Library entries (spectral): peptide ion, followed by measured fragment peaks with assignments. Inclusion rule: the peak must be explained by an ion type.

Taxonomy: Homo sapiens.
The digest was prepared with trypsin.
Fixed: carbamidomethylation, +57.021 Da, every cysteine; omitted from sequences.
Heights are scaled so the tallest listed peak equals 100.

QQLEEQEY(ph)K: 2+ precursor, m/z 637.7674
353.184	29	b3-NH3
370.206	5	b3
390.142	46	y2
482.224	12	b4-NH3
501.177	5	y3-H2O
519.185	38	y3
629.227	43	y4-H2O
630.184	5	internal-EQEY(ph)
647.244	26	y4
738.347	7	b6-H2O
758.274	19	y5-H2O
776.285	30	y5
867.381	11	b7-H2O
887.319	32	y6-H2O
905.328	83	y6
1018.416	100	y7
Assignment confidence: 99%

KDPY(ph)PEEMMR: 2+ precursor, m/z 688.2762
437.201	3	y3
566.247	3	y4
679.760	7	precursor-NH3 2+
792.340	16	y6
939.351	3	b7
1132.426	81	y8
1375.547	100	precursor
Assignment confidence: 99%

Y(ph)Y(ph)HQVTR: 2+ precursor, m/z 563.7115
320.678	2	y5 2+
433.189	1	y6-H2O 2+
442.196	4	y6 2+
503.298	7	y4
554.709	3	precursor-H2O 2+
555.196	2	precursor-NH3 2+
622.340	2	y5-H2O
624.129	5	b3
640.354	7	y5
752.185	2	b4
934.290	2	b6-H2O
952.304	2	b6
1126.414	100	precursor
Assignment confidence: 99%